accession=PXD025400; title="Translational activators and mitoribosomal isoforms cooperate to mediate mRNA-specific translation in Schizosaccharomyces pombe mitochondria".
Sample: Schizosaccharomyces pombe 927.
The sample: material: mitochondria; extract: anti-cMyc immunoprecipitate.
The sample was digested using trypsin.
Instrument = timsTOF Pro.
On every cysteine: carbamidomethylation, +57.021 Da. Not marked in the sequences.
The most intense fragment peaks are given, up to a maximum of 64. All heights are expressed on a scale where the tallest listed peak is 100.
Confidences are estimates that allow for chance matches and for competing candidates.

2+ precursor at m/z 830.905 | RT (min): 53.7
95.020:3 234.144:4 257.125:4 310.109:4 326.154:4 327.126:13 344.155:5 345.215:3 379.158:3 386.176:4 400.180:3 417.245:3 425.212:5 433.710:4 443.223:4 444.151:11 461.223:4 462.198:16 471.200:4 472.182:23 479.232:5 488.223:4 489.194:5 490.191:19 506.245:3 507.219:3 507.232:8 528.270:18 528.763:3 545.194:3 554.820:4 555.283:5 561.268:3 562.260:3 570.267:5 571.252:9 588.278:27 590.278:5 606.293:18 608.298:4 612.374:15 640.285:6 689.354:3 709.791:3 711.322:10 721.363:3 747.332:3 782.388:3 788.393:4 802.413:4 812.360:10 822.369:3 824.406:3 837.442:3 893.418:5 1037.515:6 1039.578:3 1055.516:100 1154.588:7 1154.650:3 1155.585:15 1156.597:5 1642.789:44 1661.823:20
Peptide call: QQSYVPEGCPVATPK, fairly high, 90%
Modifications: only the fixed ones | Organism: Schizosaccharomyces pombe | Precursor neutral mass: 1659.795 Da
Identified fragments:
y3: 345.215
y6: 612.374
y10: 1055.516
y10^2: 528.270
y11: 1154.588
b2: 257.125
b3: 344.155
b4: 507.219
b5: 606.293
y10-H2O: 1037.515
b3-NH3: 327.126
b4-NH3: 490.191
b5-H2O: 588.278